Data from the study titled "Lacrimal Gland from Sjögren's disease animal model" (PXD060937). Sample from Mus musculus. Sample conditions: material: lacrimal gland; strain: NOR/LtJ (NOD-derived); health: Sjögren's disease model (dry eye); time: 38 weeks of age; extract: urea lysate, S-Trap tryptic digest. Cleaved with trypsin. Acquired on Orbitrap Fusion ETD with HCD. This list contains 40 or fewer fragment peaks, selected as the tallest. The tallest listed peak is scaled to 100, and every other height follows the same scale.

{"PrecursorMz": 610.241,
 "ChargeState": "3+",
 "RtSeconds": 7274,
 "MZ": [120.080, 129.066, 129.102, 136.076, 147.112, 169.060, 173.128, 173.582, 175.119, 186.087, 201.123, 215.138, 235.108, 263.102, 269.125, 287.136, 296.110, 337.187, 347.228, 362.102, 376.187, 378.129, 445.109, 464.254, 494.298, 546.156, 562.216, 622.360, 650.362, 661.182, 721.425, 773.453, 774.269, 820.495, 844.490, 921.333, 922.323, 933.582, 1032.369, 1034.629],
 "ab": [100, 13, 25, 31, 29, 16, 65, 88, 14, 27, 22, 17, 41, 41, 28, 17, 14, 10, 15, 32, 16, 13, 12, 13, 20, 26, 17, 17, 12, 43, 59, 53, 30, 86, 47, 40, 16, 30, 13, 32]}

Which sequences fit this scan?
TVMDDFAQFLDTC(mmts)C(mmts)K, probability 99%

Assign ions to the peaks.
y1+ +K 147.112, y2+ +C(mmts) 296.110, y3+ +C(mmts) 445.109, y4+ +T 546.156, y5+ +D 661.182, y6+ +L 774.269, y7+ +F 921.333, b2+ +TV 201.123, b5+ +MDD 562.216, y1-H2O+ 129.102, y8-NH3+ 1032.369, a2+ 173.128, internal-MDD 362.102, internal-FLD 376.187, internal-DDF 378.129, Imm-F 120.080

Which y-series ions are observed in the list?
y1, y2, y3, y4, y5, y6 and y7.

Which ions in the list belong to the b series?
b2 and b5.